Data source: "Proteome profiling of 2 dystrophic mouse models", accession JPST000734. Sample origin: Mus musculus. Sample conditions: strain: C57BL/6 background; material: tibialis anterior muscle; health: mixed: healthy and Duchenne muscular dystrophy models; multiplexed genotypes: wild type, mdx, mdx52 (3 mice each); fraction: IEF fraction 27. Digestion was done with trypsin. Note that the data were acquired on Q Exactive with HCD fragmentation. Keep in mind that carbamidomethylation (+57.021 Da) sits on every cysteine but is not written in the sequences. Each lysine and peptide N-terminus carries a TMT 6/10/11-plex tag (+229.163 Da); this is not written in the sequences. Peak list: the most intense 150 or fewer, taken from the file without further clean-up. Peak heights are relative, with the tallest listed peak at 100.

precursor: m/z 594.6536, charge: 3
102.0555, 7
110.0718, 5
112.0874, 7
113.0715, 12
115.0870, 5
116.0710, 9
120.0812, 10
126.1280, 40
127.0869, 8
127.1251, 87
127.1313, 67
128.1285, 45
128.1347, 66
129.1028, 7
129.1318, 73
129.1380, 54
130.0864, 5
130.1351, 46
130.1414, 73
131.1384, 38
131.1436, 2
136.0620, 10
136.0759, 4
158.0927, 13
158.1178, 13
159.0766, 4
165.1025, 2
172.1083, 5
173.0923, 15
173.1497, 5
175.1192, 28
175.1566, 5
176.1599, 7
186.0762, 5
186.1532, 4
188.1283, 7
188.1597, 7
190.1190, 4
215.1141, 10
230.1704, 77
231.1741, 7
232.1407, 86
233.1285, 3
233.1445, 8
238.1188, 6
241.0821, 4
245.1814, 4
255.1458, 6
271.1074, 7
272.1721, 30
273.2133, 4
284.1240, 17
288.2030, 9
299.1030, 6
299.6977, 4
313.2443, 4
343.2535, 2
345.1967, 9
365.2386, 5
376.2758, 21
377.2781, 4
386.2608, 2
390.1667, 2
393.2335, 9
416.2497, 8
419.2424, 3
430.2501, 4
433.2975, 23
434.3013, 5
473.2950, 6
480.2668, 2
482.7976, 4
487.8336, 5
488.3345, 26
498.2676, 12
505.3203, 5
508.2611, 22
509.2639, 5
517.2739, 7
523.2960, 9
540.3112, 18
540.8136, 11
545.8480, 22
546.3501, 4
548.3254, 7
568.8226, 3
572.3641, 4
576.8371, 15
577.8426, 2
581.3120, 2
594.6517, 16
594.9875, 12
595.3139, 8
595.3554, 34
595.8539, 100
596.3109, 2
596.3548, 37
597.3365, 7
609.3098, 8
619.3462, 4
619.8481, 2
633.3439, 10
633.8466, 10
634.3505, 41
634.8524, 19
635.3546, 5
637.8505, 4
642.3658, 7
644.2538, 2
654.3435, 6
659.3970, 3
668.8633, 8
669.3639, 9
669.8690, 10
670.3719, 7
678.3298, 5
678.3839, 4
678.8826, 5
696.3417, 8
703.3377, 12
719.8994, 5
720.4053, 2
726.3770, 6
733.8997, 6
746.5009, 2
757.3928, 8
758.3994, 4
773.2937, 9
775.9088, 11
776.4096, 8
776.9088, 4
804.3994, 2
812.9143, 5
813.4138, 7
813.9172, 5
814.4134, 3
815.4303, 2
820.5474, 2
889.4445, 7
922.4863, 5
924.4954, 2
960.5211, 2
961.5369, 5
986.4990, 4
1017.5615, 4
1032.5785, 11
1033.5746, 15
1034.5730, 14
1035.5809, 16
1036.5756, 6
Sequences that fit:
1. YDVKDGEAVDGR	almost certain, 99%
Precursor mass error: +1.6 ppm
Species: Mus musculus
Measured neutral mass: 1780.939 Da
Residues whose order the peaks leave open: V3-K4, V9-D10
Ion assignments:
127.1251  reporter ion
232.1407  y2
230.1704  whole tag
130.1414  reporter ion
129.1318  reporter ion
127.1313  reporter ion
128.1347  reporter ion
129.1380  reporter ion
130.1351  reporter ion
128.1285  reporter ion
126.1280  reporter ion
131.1384  reporter ion
175.1192  y1
508.2611  b2
540.3112  b5++
594.6517  prec+++
158.0927  y1-NH3
703.3377  y7
594.9875  prec+++ 13C
775.9088  b10++
540.8136  b5++ 13C
633.3439  b7++
633.8466  b7++ 13C
215.1141  y2-NH3
669.8690  b8++ 13C2
669.3639  b8++ 13C
393.2335  b1
668.8633  b8++
233.1445  y2 13C
776.4096  b10++ 13C
102.0555  imm(E)
670.3719  b8++ 13C3
517.2739  y5
231.1741  whole tag 13C
112.0874  imm(R-NH3)
509.2639  b2 13C
365.2386  a1
776.9088  b10++ 13C2
136.0759  imm(Y)
482.7976  b4++
637.8505  y10++
572.3641  internal DVK
568.8226  b6++
131.1436  reporter ion
480.2668  a2